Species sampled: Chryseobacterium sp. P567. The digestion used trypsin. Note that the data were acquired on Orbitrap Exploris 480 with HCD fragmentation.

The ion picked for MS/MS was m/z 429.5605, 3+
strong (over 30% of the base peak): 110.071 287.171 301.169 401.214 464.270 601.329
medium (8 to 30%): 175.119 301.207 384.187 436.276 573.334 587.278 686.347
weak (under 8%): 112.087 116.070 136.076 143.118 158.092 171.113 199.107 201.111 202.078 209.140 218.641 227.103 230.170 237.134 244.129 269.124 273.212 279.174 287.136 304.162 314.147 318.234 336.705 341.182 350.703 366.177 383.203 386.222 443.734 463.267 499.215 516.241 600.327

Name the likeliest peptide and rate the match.
[+229.1629]-AYHVADPER, almost certain

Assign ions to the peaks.
175.119 -> y1, 304.162 -> y2, 401.214 -> y3, 201.111 -> y3²⁺, 516.241 -> y4, 587.278 -> y5, 686.347 -> y6, 301.207 -> b1, 464.270 -> b2, 601.329 -> b3, 301.169 -> b3²⁺, 350.703 -> b4²⁺, 386.222 -> b5²⁺, 443.734 -> b6²⁺, 158.092 -> y1-NH3, 287.136 -> y2-NH3, 383.203 -> y3-H2O, 384.187 -> y3-NH3, 499.215 -> y4-NH3, 273.212 -> a1, 436.276 -> a2, 573.334 -> a3, 143.118 -> VA-CO internal, 171.113 -> VA internal, 199.107 -> PE-CO internal, 209.140 -> HV-CO internal, 227.103 -> PE internal, 237.134 -> HV internal, 110.071 -> immonium H, 112.087 -> immonium R-NH3, 136.076 -> immonium Y, 230.170 -> whole tag

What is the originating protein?
Glucose-1-phosphate thymidylyltransferase (rfbA, A0A1Z3W7B1, Chryseobacterium indologenes), residues 133 to 141.

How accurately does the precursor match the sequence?
Compared with the calculated m/z (429.5612), the error amounts to -1.6 ppm.

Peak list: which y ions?
y1, y2, y3, y4, y5 and y6.

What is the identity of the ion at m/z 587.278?
It is y5 at m/z 587.278: the last 5 residues (ADPER), charge 1+.